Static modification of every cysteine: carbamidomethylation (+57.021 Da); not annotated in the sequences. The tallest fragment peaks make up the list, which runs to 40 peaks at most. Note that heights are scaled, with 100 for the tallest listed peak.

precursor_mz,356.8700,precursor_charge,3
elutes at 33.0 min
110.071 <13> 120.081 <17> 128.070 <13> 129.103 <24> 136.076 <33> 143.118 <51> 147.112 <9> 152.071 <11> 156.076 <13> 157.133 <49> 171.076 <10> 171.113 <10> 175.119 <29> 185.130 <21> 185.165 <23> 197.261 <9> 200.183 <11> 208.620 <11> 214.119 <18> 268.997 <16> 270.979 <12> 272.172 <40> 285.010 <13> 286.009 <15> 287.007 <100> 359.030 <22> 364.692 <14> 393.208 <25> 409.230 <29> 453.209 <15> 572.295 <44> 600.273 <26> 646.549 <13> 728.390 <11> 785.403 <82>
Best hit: LAVGGVYHPR
Chance of being right: 99%
Runners-up: none in contention
Modified residues: none
Chemical formula: C49H77N15O12
Calculated mass: 1067.5876 Da
Precursor mass error: +0.5 ppm
Intensity explained: 55%
Backbone bonds with an ion: 7 of 9
Measured neutral mass: 1067.588 Da
Peptide ends: one end was not made by the enzyme
Order not fixed by the main ion series: L1-A2, G5-V6
Ions assigned: 110.071 is immonium H | 136.076 is immonium Y | 143.118 is internal AV-CO | 157.133 is a2+ | 171.113 is internal AV | 175.119 is y1+ | 185.130 is b2+ | 214.119 is internal VGG | 272.172 is y2+ | 364.692 is y6++ | 393.208 is y7++ | 409.230 is y3+ | 572.295 is y4+ | 728.390 is y6+ | 785.403 is y7+

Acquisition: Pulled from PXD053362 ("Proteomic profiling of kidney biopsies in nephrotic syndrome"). Sample organism: Homo sapiens. Kidney biopsies from children and adults with idiopathic nephrotic syndrome, classified as minimal change disease or focal segmental glomerulosclerosis across three age groups, were laser-microdissected into glomeruli and tubulointerstitium and analysed by label-free proteomics. The aim was to find proteomic patterns related to histological pattern and age. Experimental condition: material: laser-microdissected kidney biopsy tissue (FFPE); clinical group: idiopathic nephrotic syndrome. Digest: trypsin. MS instrument: Orbitrap Exploris 480 | fragmentation: HCD.